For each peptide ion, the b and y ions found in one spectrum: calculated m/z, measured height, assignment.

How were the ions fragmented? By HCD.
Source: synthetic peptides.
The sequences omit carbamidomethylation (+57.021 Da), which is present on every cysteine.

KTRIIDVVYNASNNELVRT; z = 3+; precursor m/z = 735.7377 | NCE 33
(120.066 5) <y1>,
(276.167 44) <y2>,
(306.713 3) <b5++>,
(364.227 36) <b6++>,
(375.235 27) <y3>,
(386.251 5) <b3>,
(413.761 63) <b7++>,
(463.295 42) <b8++>,
(488.319 34) <y4>,
(499.335 3) <b4>,
(544.827 13) <b9++>,
(601.848 14) <b10++>,
(612.419 10) <b5>,
(617.362 23) <y5>,
(637.367 11) <b11++>,
(680.883 2) <b12++>,
(727.446 75) <b6>,
(731.405 33) <y6>,
(826.515 90) <b7>,
(845.448 46) <y7>,
(859.447 2) <b15++>,
(925.583 77) <b8>,
(932.480 100) <y8>,
(1003.517 53) <y9>,
(1088.646 19) <b9>,
(1117.560 47) <y10>,
(1202.689 6) <b10>,
(1273.726 3) <b11>,
(1280.623 24) <y11>

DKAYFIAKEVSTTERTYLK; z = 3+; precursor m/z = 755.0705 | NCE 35
(147.113 100) <y1>,
(244.129 91) <b2>,
(260.197 38) <y2>,
(315.166 96) <b3>,
(423.260 4) <y3>,
(455.753 4) <y7++>,
(478.230 30) <b4>,
(506.277 5) <y8++>,
(524.308 9) <y4>,
(533.782 5) <b9++>,
(549.793 12) <y9++>,
(583.316 4) <b10++>,
(599.327 16) <y10++>,
(625.298 25) <b5>,
(663.849 14) <y11++>,
(680.409 21) <y5>,
(727.896 41) <y12++>,
(738.382 25) <b6>,
(763.415 54) <y13++>,
(809.452 27) <y6>,
(819.957 36) <y14++>,
(893.491 55) <y15++>,
(910.499 39) <y7>,
(937.514 9) <b8>,
(975.023 45) <y16++>,
(1002.507 14) <b17++>,
(1010.541 45) <y17++>,
(1011.547 70) <y8>,
(1066.557 9) <b9>,
(1098.579 96) <y9>,
(1197.647 52) <y10>,
(1326.690 48) <y11>,
(1454.785 11) <y12>,
(1525.822 5) <y13>

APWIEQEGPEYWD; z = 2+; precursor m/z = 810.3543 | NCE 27
(134.045 6) <y1>,
(169.097 9) <b2>,
(320.124 88) <y2>,
(355.176 14) <b3>,
(468.261 10) <b4>,
(483.187 15) <y3>,
(597.303 21) <b5>,
(725.362 24) <b6>,
(854.404 31) <b7>,
(911.426 37) <b8>,
(1137.521 100) <b10>,
(1300.584 91) <b11>